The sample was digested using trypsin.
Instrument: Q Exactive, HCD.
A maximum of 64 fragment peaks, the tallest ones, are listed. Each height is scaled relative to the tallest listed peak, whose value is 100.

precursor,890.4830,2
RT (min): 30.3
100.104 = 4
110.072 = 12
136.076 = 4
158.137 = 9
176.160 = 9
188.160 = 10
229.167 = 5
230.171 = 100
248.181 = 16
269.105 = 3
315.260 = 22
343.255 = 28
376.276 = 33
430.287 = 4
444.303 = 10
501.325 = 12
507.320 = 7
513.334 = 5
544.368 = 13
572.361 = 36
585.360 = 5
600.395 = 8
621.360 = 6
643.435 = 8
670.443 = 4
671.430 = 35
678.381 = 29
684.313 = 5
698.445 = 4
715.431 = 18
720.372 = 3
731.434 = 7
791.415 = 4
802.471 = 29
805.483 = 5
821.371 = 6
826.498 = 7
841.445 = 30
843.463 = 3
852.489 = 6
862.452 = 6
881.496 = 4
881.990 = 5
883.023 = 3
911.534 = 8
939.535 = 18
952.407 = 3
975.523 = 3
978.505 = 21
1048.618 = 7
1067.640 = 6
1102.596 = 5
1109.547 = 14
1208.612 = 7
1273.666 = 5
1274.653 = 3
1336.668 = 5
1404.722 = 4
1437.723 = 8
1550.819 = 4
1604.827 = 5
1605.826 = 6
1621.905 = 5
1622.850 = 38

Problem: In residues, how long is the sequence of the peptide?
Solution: 12 amino acid residues.

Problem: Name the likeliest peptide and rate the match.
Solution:
  [TMT6plex]-LTGAVMHYGNMK[TMT6plex]	0.90

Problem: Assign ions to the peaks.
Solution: 376.276 (y1), 507.320 (y2), 621.360 (y3), 678.381 (y4), 841.445 (y5), 978.505 (y6), 1109.547 (y7), 1208.612 (y8), 1336.668 (y10), 1437.723 (y11), 343.255 (b1), 444.303 (b2), 501.325 (b3), 572.361 (b4), 671.430 (b5), 802.471 (b6), 939.535 (b7), 1102.596 (b8), 1273.666 (b10), 315.260 (a1), 544.368 (a4), 643.435 (a5), 911.534 (a7), 269.105 (internal MH), 110.072 (Imm-H), 136.076 (Imm-Y), 230.171 (cleaved tag)
Probably mixed in: [TMT6plex]-STSGGTAALGC[Carbamidomethyl]LVK[TMT6plex] [z=2] - 720.372 (b6), 791.415 (b7), 805.483 (y5), 862.452 (b8)